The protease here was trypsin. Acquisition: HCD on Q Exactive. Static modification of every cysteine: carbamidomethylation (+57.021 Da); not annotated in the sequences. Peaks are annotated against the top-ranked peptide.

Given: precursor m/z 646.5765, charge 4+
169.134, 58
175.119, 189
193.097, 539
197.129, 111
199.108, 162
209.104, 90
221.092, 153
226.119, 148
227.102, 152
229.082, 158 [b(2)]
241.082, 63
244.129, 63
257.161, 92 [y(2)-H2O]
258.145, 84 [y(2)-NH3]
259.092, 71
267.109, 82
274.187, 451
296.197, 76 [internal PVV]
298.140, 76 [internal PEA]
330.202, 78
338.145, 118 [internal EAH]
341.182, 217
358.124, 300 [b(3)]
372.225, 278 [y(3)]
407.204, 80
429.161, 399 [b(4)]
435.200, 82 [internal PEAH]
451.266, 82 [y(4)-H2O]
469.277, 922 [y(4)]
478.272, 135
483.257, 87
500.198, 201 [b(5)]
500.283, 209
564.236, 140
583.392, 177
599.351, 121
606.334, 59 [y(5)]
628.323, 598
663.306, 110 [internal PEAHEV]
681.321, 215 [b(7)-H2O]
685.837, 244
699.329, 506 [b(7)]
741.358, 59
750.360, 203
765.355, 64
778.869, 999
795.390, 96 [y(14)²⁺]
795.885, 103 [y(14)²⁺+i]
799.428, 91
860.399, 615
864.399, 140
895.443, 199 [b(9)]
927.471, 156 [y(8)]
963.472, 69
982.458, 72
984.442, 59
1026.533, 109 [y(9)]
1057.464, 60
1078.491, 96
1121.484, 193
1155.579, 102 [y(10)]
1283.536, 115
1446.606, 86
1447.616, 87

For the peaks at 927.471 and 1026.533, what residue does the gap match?
Taking the difference yields 99.062, in agreement with valine (V), residue mass 99.068.

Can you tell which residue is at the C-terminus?
It is lysine (K).

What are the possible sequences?
[+42.0106]-GEEAAKAPVVPEAHEVGTYHPPQK [0.99]